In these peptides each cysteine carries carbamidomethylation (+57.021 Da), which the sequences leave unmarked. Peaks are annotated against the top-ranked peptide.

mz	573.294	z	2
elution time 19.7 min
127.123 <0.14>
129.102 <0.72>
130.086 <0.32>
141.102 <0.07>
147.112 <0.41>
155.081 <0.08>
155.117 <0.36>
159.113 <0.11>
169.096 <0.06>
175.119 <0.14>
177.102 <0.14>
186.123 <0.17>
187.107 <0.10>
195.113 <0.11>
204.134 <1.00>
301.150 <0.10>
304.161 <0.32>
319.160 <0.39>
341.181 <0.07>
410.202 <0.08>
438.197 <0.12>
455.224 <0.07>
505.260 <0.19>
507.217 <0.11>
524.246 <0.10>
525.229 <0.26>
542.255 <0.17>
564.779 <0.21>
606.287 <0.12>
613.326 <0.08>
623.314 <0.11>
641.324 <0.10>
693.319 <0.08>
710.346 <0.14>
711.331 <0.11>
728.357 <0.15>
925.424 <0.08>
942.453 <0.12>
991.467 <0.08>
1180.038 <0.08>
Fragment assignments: 147.11 y1+ +K, 204.13 y2+ +G, 319.16 y3+ +D, 505.26 y5+ +SV, 991.47 y10+, 155.12 b1+ +[Delta:H(2)C(2)]-K, 341.18 b3+ +GE, 455.22 b4+ +N, 542.26 b5+ +S, 641.32 b6+ +V, 728.36 b7+ +S, 942.45 b9+ +VD, 129.10 y1-H2O+, 130.09 y1-NH3+, 186.12 y2-H2O+, 187.11 y2-NH3+, 301.15 y3-H2O+, 195.11 b2-NH3+, 438.20 b4-NH3+, 524.25 b5-H2O+, 525.23 b5-NH3+, 623.31 b6-H2O+, 710.35 b7-H2O+, 711.33 b7-NH3+, 925.42 b9-NH3+, 127.12 a1+, 613.33 a6+, 564.78 precursor-NH3++
Top candidate: [Delta:H(2)C(2)]-KGENSVSVDGK [90%]
Bond coverage: 9 of 10 | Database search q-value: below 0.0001 | From protein: AP-3 complex subunit delta-1 (AP3D1, O14617) | Residues whose order the peaks leave open: G2-E3

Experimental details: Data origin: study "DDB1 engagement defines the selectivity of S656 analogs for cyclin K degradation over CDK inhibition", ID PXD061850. The sample analysed here came from Homo sapiens. Cleavage enzyme: trypsin. Fragmentation was carried out by HCD, with Q Exactive HF as the instrument.